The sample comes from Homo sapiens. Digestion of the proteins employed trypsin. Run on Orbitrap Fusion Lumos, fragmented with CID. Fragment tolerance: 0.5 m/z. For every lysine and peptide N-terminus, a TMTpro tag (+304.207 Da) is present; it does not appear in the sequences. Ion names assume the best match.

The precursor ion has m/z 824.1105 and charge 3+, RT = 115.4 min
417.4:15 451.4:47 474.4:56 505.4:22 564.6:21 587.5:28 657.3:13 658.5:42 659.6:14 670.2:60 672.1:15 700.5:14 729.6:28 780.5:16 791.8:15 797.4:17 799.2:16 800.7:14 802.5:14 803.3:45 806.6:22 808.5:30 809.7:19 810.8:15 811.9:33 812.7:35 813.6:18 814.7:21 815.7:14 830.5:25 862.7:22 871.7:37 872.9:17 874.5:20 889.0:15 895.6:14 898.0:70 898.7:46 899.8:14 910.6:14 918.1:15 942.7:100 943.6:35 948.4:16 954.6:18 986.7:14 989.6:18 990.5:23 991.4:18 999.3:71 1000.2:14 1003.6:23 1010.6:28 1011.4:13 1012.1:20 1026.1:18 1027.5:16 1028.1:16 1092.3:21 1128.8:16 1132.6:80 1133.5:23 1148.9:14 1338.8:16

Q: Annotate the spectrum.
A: 417.4 (y3), 474.4 (y4), 587.5 (y5), 658.5 (y6), 729.6 (y7), 830.5 (y8), 943.6 (y9), 1128.8 (y11), 1338.8 (y13), 670.2 (y13^2+), 799.2 (y15^2+), 505.4 (b2), 874.5 (b6), 1003.6 (b7), 1132.6 (b8), 672.1 (b10^2+), 700.5 (b11^2+), 871.7 (b14^2+), 942.7 (b16^2+), 999.3 (b17^2+), 1092.3 (b19^2+), 1148.9 (b20^2+), 811.9 (b13-H2O^2+), 862.7 (b14-H2O^2+), 898.0 (b15-H2O^2+), 659.6 (y6 isotope), 1133.5 (b8 isotope)

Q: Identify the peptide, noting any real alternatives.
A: AEPNSAEEPLGQLTAALGELR [0.99]

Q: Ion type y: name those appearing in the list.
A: y3, y4, y5, y6, y7, y8, y9, y11, y13 and y15.